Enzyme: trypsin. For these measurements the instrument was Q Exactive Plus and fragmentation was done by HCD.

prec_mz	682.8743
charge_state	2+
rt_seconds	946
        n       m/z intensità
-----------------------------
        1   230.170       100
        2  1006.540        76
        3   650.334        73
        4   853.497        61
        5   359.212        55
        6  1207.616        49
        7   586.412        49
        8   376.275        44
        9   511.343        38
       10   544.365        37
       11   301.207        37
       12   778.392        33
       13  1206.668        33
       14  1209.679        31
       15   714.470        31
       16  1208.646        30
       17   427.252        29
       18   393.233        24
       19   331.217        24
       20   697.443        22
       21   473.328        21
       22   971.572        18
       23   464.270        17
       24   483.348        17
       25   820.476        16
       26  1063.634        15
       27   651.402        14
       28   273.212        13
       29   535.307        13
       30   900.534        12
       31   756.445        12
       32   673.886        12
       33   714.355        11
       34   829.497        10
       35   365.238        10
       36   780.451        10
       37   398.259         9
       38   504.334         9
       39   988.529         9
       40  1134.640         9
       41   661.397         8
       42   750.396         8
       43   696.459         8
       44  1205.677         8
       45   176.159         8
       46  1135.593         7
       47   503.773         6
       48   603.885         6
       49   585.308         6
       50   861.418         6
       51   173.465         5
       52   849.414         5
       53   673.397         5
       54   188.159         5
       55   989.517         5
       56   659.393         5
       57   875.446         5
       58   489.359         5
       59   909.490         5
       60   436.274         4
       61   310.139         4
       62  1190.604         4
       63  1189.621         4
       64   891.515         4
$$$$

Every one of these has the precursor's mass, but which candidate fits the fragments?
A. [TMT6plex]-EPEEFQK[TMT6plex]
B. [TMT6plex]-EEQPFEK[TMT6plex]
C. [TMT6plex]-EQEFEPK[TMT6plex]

Answer: A ([TMT6plex]-EPEEFQK[TMT6plex]). The matched b and y ions number 11 for A, 4 for B and 5 for C.

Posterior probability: 99%
Ion assignments: cleaved tag (230.170); a1 (331.217); b1 (359.212); y1 (376.275); y6 2+ (503.773); y2 (504.334); b3 (585.308); y3 (651.402); b4 (714.355); y4 (780.451); b5 (861.418); y5 (909.490); y6-H2O (988.529); y6-NH3 (989.517); y6 (1006.540)
Likely also present: [TMT6plex]-YAADQPLK[TMT6plex]/2 at m/z 682.40, with b2 (464.270); y2 (489.359); b3 (535.307); y3 (586.412); b4 (650.334); y4 (714.470); b5 (778.392); y5 (829.497); b6 (875.446); y6 (900.534); y7 (971.572)